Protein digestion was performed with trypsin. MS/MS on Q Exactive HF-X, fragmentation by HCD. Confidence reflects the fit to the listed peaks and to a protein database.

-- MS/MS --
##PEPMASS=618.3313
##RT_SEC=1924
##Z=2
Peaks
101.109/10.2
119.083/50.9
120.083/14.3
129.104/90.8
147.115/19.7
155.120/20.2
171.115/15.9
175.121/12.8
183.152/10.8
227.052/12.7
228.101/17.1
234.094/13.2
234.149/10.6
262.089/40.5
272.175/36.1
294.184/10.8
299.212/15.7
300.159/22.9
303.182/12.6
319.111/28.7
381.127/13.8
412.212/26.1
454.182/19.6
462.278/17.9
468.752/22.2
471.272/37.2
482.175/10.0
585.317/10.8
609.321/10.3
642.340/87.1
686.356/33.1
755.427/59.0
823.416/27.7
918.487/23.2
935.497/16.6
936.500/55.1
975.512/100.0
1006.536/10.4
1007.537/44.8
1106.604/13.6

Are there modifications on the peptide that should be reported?
None.

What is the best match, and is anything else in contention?
VAEIHGDIEPR
Estimated confidence: 99%

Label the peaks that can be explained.
171.115 (b2); 175.121 (y1); 272.175 (y2); 300.159 (b3); 412.212 (y7++); 468.752 (y8++); 609.321 (precursor-H2O++); 686.356 (y6); 823.416 (y7); 918.487 (y8-H2O); 936.500 (y8)

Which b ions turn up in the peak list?
b2 and b3.

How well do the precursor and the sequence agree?
By calculation the m/z is 618.3226, which means an error of +14.1 ppm.

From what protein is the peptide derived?
DEAD-box ATP-dependent RNA helicase CshB (cshB, A0AB35FYJ9, Leuconostoc gelidum), residues 274 to 284.